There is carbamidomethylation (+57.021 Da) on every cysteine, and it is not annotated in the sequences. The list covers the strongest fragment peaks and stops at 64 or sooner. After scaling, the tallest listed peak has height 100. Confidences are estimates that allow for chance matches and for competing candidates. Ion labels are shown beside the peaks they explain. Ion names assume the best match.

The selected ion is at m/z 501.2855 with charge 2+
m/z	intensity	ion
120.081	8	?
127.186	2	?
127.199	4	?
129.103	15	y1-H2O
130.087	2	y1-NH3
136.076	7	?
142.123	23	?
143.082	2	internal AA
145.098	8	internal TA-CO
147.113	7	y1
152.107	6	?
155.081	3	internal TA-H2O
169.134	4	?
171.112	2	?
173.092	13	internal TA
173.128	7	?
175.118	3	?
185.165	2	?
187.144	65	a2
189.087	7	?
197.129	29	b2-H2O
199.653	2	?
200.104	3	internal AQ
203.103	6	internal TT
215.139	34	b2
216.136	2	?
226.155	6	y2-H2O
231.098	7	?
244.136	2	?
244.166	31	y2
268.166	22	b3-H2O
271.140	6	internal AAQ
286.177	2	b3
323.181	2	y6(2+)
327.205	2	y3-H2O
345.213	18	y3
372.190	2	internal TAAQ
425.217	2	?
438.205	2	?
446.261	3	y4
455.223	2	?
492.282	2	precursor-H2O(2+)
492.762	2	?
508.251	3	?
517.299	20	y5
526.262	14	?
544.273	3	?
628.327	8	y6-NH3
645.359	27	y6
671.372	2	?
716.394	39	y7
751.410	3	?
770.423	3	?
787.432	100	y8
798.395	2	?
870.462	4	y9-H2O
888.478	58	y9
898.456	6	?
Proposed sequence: ITAAQATTPK
Confidence in the match: 99%
Alternatives: none found
Modified residues: none; Chemical formula: C43H76N12O15; Calculated mass: 1000.5553 Da; Measured neutral mass: 1000.556 Da; Residues the ladder does not order: none

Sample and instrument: The protease here was trypsin. Fragmented by HCD.